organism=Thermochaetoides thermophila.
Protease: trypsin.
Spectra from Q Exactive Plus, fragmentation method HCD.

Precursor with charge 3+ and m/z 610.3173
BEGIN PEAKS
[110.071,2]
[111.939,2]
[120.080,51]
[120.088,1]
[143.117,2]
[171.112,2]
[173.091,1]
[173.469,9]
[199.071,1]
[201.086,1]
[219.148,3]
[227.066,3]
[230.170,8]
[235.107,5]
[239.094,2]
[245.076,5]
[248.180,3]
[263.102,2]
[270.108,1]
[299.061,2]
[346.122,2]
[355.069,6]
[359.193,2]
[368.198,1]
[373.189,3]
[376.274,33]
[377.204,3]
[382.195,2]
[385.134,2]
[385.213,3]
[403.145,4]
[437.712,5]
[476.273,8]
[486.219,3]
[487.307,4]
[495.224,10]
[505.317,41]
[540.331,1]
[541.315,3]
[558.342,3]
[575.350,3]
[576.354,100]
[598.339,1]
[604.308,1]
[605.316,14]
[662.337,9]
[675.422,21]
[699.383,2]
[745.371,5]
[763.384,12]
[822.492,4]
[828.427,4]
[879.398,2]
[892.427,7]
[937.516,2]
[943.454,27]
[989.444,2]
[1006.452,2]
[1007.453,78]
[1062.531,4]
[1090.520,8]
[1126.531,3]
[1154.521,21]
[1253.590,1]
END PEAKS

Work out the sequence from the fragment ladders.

The precursor has m/z 610.3173 and charge 3+, which gives a neutral mass of 1827.930 Da.

y ladder from the C-terminus, baseline water + proton = 19.018:
y1 376.274: +357.256 = K(+229.16)
y2 505.317: +129.043 = E
y3 576.354: +71.037 = A
y4 675.422: +99.068 = V
y5 822.492: +147.070 = F
y6 937.516: +115.024 = D
What is left from the last y ion to MH+: 891.42 = a stretch of undetermined residues

Series: b; read from: N-terminus; start: a proton (1.007):
b1 377.204: +376.197 = M(+15.99) with the terminal +229.16
b2 476.273: +99.069 = V
b3 605.316: +129.043 = E
b4 662.337: +57.021 = G
b5 763.384: +101.047 = T
b6 892.427: +129.043 = E
b7 1007.453: +115.026 = D
b8 1154.521: +147.068 = F
b9 1253.590: +99.069 = V
MH+ minus water minus the last b ion: 557.34 = a stretch of undetermined residues

The matching sequence is [+229.1629]-M[+15.9949]VEGTEDFVAEK[+229.1629], which has a calculated mass of 1827.933 Da.

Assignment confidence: 0.99
Matched peaks: 120.08 = imm. F | 143.12 = int(VA-28) | 171.11 = int(VA) | 173.09 = int(AE-28) | 201.09 = int(AE) | 227.07 = int(ED-18) | 230.17 = intact tag | 235.11 = int(DF-28) | 245.08 = int(ED) | 263.10 = int(DF) | 346.12 = int(TED) | 376.27 = y1 | 377.20 = b1 | 403.15 = int(GTED) | 476.27 = b2 | 487.31 = y2-18 | 505.32 = y2 | 541.32 = b3-64 | 558.34 = y3-18 | 576.35 = y3 | 598.34 = b4-64 | 604.31 = prec-18(3+) | 605.32 = b3 | 662.34 = b4 | 675.42 = y4 | 699.38 = b5-64 | 745.37 = b5-18 | 763.38 = b5 | 822.49 = y5 | 828.43 = b6-64 | 892.43 = b6 | 937.52 = y6 | 943.45 = b7-64 | 989.44 = b7-18 | 1007.45 = b7 | 1090.52 = b8-64 | 1126.53 = a8 | 1154.52 = b8 | 1253.59 = b9